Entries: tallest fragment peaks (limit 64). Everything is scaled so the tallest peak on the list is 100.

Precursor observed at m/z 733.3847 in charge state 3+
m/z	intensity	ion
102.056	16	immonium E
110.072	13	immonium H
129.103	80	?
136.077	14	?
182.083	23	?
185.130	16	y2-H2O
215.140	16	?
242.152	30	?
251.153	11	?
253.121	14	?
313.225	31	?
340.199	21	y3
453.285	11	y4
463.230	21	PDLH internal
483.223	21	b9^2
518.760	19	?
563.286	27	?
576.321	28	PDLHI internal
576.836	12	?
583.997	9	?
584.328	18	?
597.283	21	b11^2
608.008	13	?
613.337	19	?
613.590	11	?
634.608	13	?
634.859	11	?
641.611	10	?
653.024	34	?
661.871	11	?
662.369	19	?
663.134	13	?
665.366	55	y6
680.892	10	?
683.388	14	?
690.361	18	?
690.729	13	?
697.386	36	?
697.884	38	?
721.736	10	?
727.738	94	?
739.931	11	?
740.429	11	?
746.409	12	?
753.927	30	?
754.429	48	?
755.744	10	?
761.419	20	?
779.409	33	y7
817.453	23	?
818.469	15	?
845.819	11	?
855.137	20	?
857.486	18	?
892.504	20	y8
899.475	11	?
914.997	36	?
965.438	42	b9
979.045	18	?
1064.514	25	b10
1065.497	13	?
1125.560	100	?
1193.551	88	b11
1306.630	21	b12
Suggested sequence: AGDIIHDQDVEILNPDLHIA
How sure: 0.90
Runners-up: none
Formula: C96H152N26O33 | Theoretical neutral mass: 2197.1015 Da | Precursor error: +14.0 ppm | Backbone bonds with an ion: 8 of 19 | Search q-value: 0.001 | Protein match: DNA-directed RNA polymerase subunit alpha (rpoA, A0A1M6GAI9) | Precursor neutral mass: 2197.132 Da | Cleavage: one end was not made by the enzyme

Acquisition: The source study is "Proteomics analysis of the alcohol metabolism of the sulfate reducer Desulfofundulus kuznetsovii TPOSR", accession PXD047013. Sample from Desulfofundulus sp. TPOSR. The digesting enzyme was trypsin. Instrument: Orbitrap Exploris 480; fragmentation: HCD.